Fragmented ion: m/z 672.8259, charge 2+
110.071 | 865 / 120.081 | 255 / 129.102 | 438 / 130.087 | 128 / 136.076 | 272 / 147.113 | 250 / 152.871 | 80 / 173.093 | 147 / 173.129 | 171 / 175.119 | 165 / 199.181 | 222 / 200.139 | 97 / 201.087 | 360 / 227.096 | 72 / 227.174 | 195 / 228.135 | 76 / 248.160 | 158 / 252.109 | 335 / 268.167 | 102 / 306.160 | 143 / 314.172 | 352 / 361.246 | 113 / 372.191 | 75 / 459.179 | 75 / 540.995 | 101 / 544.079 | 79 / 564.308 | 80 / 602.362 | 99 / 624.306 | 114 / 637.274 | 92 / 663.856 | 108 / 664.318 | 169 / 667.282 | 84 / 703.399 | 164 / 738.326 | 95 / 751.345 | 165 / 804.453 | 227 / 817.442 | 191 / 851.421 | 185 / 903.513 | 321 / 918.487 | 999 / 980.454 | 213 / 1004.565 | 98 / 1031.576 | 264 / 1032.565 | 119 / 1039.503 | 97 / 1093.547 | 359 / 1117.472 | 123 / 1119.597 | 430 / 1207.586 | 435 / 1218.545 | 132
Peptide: HNLELTMAEMR
Estimated probability: 99%
Not ruled out: none
PTMs: none; Chemical formula: C55H93N17O18S2; Calculated mass: 1343.6326 Da; Mass error: +3.5 ppm; Protein: MYND-type zinc finger-containing chromatin reader ZMYND8 (ZMYND8, Q9ULU4); Residues: 983-993; Organism: Homo sapiens; Precursor neutral mass: 1343.637 Da
Fragment assignments: 110.071 (imm H); 175.119 (y1); 252.109 (b2); 306.160 (y2); 637.274 (y5); 664.318 (p-NH3 2+); 738.326 (y6); 851.421 (y7); 980.454 (y8); 1039.503 (b9); 1093.547 (y9); 1207.586 (y10)

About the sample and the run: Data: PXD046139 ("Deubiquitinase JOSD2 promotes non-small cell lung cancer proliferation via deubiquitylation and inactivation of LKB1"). The material is from Homo sapiens. The study asks how the deubiquitinase JOSD2 promotes non-small cell lung cancer growth, and it identifies LKB1 as a substrate whose kinase activity JOSD2 suppresses. Sample details: material: cell lysate affinity pull-down. Digestion was done with trypsin. Instrument: Q Exactive Plus; fragmentation: HCD.